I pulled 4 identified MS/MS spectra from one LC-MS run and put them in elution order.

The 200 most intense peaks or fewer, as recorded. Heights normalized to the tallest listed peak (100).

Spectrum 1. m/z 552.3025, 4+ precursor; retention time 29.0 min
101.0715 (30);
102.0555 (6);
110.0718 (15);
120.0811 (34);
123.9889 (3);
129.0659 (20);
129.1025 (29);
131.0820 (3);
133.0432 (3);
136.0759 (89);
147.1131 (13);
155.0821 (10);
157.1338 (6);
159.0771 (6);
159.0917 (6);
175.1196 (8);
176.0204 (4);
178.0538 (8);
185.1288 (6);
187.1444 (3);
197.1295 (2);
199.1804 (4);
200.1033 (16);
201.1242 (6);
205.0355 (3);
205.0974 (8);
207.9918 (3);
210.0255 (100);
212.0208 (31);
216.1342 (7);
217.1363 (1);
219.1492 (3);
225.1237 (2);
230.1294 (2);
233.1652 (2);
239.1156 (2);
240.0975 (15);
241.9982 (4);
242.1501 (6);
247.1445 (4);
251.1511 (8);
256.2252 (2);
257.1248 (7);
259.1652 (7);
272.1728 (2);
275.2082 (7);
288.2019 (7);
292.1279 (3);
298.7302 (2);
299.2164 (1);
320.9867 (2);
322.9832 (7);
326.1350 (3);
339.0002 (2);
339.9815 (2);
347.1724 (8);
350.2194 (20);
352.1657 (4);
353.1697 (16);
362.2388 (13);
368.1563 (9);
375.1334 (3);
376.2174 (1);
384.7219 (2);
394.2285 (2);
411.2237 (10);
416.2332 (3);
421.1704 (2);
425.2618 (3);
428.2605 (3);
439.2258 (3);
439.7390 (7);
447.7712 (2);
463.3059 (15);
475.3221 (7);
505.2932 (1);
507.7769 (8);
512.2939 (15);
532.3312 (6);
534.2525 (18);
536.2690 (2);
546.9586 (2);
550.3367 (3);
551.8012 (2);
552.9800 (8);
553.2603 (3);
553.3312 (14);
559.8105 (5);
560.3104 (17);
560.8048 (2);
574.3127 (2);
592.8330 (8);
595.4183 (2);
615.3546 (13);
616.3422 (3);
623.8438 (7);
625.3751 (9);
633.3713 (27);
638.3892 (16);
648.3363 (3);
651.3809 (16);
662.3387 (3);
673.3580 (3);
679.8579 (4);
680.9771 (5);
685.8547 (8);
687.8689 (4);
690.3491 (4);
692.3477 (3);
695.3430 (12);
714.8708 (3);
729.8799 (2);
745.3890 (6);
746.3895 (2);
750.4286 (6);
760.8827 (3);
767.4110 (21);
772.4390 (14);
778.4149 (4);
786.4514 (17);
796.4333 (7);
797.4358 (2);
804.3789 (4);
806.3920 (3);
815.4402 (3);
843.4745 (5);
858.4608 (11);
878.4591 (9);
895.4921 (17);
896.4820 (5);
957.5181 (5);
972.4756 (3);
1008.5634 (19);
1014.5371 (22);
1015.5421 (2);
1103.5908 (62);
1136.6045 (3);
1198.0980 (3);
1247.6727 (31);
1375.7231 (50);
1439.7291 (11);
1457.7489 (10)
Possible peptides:
- VIHLSTYQQQLQEYLSKK [99%]
Precursor error: +0.7 ppm
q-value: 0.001
Peak identities: Imm-Q 101.0715, Imm-E 102.0555, Imm-H 110.0718, y1-H2O 129.1025, Imm-Y 136.0759, y1 147.1131, y2 275.2082, b3 350.2194, y3 362.2388, internal QEY 421.1704, y7-NH3++ 439.7390, b4 463.3059, y4 475.3221, b5-H2O 532.3312, b5 550.3367, y9-H2O++ 559.8105, y9-NH3++ 560.3104, y10-H2O++ 623.8438, b6-H2O 633.3713, y5 638.3892, b6 651.3809, y11-H2O++ 687.8689, y12++ 778.4149, b7-H2O 796.4333, b7-H2O isotope 797.4358, y7-NH3 878.4591, y7 895.4921, y8 1008.5634, y10-NH3 1247.6727, y11-NH3 1375.7231
Likely interfering peptide: GAASGEGLGNAFLSHIR, 3+, precursor 552.95. Ions: b2 129.0659, y1 175.1196, b3 200.1033, y2 288.2019, y3 425.2618, y4 512.2939, y5 625.3751, y14 1457.7489

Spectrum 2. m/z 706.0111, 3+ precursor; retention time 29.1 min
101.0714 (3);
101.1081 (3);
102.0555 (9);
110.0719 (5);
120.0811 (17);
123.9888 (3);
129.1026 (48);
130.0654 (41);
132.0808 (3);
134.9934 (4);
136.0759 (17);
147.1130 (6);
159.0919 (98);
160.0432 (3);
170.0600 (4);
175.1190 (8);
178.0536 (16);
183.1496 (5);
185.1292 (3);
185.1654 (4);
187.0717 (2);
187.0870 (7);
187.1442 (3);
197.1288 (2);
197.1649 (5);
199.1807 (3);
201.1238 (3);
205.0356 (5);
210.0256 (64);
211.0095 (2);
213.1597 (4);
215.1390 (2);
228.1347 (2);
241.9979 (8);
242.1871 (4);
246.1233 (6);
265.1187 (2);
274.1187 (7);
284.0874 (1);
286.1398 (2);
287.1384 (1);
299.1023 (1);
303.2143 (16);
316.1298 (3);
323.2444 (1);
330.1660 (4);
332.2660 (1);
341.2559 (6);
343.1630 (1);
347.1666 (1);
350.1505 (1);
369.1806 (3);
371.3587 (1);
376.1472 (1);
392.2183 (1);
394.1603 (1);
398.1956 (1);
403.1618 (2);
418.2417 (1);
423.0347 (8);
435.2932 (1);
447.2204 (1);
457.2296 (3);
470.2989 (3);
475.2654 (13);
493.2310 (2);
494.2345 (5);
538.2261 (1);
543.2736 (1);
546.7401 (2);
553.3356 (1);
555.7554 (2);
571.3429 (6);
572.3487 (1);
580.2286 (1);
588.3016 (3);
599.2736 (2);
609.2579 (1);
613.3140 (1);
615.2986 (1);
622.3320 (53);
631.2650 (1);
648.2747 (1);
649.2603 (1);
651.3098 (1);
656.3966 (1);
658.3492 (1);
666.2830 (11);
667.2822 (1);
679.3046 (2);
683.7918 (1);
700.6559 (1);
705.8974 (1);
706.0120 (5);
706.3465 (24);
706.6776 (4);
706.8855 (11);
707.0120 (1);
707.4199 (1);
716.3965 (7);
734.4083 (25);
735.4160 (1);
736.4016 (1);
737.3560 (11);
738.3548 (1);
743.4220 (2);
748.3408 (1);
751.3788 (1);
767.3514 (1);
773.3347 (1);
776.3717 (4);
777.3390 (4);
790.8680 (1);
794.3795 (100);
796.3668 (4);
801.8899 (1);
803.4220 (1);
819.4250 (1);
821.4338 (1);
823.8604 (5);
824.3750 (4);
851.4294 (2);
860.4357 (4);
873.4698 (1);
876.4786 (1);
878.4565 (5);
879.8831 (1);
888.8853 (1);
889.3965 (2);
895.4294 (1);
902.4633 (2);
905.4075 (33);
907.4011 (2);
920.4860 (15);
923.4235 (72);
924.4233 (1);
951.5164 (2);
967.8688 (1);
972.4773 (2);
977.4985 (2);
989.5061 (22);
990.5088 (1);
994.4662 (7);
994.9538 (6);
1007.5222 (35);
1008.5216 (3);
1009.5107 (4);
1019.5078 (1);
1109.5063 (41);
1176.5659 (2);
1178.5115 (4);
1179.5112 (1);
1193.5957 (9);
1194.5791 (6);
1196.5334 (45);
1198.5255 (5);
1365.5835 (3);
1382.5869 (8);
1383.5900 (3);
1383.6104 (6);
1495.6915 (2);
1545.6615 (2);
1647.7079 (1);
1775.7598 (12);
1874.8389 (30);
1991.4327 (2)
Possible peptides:
- KLVETYWSWEGDFGDRK [99%]
Precursor error: +2.5 ppm
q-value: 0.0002
Peak identities: a1 101.1081, Imm-E 102.0555, Imm-F 120.0811, y1-H2O 129.1026, Imm-Y 136.0759, y1 147.1130, Imm-W 159.0919, internal LV-CO 185.1654, internal EG 187.0717, internal LV 213.1597, b2 242.1871, internal WS-CO 246.1233, internal TY 265.1187, internal WS 274.1187, y2 303.2143, internal WE 316.1298, b3-H2O 323.2444, internal VET 330.1660, b3 341.2559, internal YW 350.1505, y6++ 369.1806, internal ETY 394.1603, internal SWE 403.1618, y3 418.2417, b4 470.2989, y4 475.2654, internal VETY 493.2310, internal TYWS 538.2261, y9-NH3++ 546.7401, b5-H2O 553.3356, b5 571.3429, b5 isotope 572.3487, b9-H2O++ 588.3016, y5 622.3320, parent+++ 706.0120, b6-H2O 716.3965, b6 734.4083, b6 isotope 735.4160, y6 737.3560, y6 isotope 738.3548, y12++ 773.3347, y7-H2O 776.3717, y7-NH3 777.3390, y7 794.3795, y13++ 823.8604, y14-NH3++ 879.8831, b7-H2O 902.4633, y8-H2O 905.4075, b15++ 907.4011, b7 920.4860, y8 923.4235, y8 isotope 924.4233, b8-H2O 989.5061, b8-H2O isotope 990.5088, y16++ 994.4662, b8 1007.5222, b8 isotope 1008.5216, y9 1109.5063, b9-NH3 1176.5659, y10-H2O 1178.5115, y10-H2O isotope 1179.5112, b9 1193.5957, y10 1196.5334, y11-NH3 1365.5835, y12 1545.6615, y14 1775.7598, y15 1874.8389

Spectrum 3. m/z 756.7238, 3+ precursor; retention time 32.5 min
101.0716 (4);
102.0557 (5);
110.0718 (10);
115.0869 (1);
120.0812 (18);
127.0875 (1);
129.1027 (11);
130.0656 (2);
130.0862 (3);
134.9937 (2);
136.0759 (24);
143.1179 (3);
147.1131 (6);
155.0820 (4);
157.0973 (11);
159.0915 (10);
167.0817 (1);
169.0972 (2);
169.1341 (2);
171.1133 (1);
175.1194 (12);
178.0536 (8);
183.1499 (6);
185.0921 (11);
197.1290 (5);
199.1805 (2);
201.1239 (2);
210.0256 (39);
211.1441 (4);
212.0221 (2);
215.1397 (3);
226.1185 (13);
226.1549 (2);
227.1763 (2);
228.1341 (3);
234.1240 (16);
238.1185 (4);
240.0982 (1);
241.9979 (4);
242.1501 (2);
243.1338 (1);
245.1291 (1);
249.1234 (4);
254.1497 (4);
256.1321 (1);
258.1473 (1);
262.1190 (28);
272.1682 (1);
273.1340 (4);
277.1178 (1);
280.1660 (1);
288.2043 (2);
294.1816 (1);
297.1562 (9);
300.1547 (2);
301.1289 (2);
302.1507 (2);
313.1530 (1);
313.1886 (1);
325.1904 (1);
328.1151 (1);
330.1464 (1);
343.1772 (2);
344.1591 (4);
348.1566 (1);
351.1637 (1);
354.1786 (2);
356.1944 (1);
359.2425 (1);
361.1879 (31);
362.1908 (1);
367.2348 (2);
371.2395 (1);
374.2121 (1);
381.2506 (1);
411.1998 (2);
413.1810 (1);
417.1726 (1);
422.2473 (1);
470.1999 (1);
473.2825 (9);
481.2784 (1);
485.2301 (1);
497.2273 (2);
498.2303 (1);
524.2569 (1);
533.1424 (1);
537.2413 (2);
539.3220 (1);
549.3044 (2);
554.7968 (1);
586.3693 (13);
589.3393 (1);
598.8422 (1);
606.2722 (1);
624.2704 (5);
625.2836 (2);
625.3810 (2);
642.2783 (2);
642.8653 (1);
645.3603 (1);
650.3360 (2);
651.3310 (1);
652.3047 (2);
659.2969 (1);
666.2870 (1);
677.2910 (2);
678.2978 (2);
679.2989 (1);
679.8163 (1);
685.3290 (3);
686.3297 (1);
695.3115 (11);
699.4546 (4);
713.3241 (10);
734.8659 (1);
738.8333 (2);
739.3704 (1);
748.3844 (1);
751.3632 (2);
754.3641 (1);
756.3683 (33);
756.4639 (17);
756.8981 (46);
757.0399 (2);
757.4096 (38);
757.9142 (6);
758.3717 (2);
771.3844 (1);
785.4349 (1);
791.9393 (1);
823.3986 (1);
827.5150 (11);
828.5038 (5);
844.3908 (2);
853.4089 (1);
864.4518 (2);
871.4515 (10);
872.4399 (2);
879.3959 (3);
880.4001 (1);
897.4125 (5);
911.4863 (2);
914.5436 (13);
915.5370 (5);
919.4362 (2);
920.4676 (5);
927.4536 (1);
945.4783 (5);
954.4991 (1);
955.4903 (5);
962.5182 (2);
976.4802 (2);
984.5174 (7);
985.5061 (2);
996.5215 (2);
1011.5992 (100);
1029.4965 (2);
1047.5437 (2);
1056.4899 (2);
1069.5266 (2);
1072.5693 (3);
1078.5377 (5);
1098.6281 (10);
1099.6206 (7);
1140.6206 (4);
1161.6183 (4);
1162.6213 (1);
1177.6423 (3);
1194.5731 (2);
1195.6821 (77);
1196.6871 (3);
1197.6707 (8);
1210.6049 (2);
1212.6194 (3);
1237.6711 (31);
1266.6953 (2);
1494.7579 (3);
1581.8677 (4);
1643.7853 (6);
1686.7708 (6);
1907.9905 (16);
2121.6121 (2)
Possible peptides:
- NFVPQAGGSGSAPSPSAGLLNALR [90%]
Precursor error: -7.2 ppm
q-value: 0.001
Peak identities: Imm-Q 101.0716, Imm-F 120.0812, internal GL-CO 143.1179, internal PS-CO 157.0973, internal PS-H2O 167.0817, internal AP 169.0972, internal VP-CO 169.1341, internal GL 171.1133, y1 175.1194, internal PS 185.0921, internal VP 197.1290, internal LL-CO 199.1805, internal PQ 226.1185, internal LL 227.1763, internal LN 228.1341, a2 234.1240, internal SAP-H2O 238.1185, internal AGL 242.1501, internal SAP 256.1321, b2 262.1190, y2 288.2043, internal PQA 297.1562, internal GSAP 313.1530, internal VPQ 325.1904, b3-H2O 343.1772, b3-NH3 344.1591, internal PQAG 354.1786, y3 359.2425, b3 361.1879, b3 isotope 362.1908, internal PQAGG 411.1998, y4 473.2825, internal PQAGGS 498.2303, internal PSAGLL 539.3220, y5 586.3693, y12-H2O++ 589.3393, y6 699.4546, b8 771.3844, y8 827.5150, y9 914.5436, y21++ 954.4991, y10 1011.5992, y11 1098.6281, y12 1195.6821, y12 isotope 1196.6871, y21 1907.9905

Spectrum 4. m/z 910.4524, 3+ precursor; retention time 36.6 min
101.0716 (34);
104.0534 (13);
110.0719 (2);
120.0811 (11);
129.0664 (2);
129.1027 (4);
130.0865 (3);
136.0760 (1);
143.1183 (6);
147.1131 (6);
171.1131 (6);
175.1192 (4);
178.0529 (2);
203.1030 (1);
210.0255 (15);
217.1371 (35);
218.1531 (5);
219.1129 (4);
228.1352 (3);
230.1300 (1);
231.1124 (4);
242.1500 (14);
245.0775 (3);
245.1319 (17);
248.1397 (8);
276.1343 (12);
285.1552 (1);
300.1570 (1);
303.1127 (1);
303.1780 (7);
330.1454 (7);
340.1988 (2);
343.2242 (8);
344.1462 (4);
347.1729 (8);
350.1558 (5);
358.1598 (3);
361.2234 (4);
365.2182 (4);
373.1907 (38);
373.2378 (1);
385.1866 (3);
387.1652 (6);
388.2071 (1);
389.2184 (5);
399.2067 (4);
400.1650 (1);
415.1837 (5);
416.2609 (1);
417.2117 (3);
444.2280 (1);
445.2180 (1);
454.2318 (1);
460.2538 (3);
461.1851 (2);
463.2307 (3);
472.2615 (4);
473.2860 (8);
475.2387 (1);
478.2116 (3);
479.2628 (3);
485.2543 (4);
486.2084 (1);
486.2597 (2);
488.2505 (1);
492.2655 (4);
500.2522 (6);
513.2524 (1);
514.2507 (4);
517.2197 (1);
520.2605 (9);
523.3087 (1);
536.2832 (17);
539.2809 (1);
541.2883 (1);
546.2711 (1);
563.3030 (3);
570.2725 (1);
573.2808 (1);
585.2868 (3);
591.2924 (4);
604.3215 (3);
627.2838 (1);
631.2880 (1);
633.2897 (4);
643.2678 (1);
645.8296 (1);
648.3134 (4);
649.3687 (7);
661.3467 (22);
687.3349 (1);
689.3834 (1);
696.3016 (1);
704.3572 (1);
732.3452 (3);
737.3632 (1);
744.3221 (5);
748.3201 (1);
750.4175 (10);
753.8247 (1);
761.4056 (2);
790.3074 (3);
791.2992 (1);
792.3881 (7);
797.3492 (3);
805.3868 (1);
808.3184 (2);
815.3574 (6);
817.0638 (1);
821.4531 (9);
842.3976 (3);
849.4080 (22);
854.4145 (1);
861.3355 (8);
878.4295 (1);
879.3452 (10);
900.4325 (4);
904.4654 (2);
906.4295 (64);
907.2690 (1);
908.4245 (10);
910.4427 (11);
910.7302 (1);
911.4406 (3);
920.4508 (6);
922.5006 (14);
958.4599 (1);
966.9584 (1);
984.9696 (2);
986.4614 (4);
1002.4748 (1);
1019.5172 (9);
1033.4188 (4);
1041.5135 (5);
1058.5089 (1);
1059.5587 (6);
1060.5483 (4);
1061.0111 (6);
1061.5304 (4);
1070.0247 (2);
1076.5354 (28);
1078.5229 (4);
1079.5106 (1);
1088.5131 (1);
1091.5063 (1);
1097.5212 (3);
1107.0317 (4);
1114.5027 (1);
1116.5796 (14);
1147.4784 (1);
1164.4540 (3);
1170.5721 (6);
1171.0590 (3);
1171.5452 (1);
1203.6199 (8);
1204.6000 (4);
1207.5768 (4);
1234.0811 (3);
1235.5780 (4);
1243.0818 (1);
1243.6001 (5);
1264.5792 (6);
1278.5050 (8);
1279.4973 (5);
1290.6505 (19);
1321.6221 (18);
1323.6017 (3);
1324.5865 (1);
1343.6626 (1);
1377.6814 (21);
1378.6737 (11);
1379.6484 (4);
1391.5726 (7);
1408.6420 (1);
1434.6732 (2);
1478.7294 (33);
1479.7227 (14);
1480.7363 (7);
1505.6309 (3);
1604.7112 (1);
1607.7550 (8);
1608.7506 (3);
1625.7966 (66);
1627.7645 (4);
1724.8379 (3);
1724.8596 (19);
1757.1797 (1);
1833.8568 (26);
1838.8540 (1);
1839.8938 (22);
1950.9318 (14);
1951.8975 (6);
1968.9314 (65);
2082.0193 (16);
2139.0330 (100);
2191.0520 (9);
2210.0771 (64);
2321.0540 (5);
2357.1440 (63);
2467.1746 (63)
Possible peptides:
- MLQFAGIEDVFTSSSGHTATLGNFAK [90%]
Precursor error: +6.8 ppm
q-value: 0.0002
Peak identities: Imm-Q 101.0716, Imm-M 104.0534, Imm-H 110.0719, Imm-F 120.0811, internal AG 129.0664, y1-H2O 129.1027, y1-NH3 130.0865, internal GI-CO 143.1183, y1 147.1131, internal GI 171.1131, a2 217.1371, y2 218.1531, internal FA 219.1129, internal LQ 242.1500, internal ED 245.0775, b2 245.1319, internal QF-CO 248.1397, internal QF 276.1343, internal LGN 285.1552, internal GIE 300.1570, internal EDV 344.1462, internal QFA 347.1729, internal IED 358.1598, y3 365.2182, b3 373.1907, internal LQF 389.2184, internal GIED 415.1837, internal LQFA 460.2538, y4 479.2628, a4 492.2655, b4 520.2605, y5 536.2832, a5 563.3030, b5-H2O 573.2808, b5 591.2924, b6-NH3 631.2880, y13++ 645.8296, b6 648.3134, y6 649.3687, y7 750.4175, b7 761.4056, y8 821.4531, y17-NH3++ 854.4145, parent+++ 910.4427, y18++ 920.4508, y9 922.5006, y19++ 984.9696, y20++ 1041.5135, y10 1059.5587, y21-H2O++ 1061.0111, y21++ 1070.0247, b21++ 1097.5212, y11 1116.5796, y23-NH3++ 1170.5721, y12 1203.6199, y13 1290.6505, y14 1377.6814, y14 isotope 1378.6737, y15 1478.7294, y15 isotope 1479.7227, y15 2nd isotope 1480.7363, y16 1625.7966, y17 1724.8596, y18 1839.8938, y19-H2O 1950.9318, y19-NH3 1951.8975, y19 1968.9314, y20 2082.0193, y21 2139.0330, y22 2210.0771, y23 2357.1440, y24-H2O 2467.1746

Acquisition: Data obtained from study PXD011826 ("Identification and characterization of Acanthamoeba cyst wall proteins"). Source species: Acanthamoeba castellanii str. Neff. Proteomic identification of cyst wall proteins of Acanthamoeba castellanii from purified mature cyst walls. Biological replicates were digested in solution or in gel with trypsin or chymotrypsin and analysed by LC-MS/MS to identify lectin families. Cysts bead-beaten, cyst walls purified on Percoll gradient and membrane filtration, reduced, alkylated, trypsin or chymotrypsin digestion; C18 nanoUPLC, 2-40% ACN gradient 40 or 90 min, Q Exactive or Q Exactive HF, data-dependent. Conditions of this sample: strain: Neff; material: purified mature cyst walls. Protease for the digest: trypsin.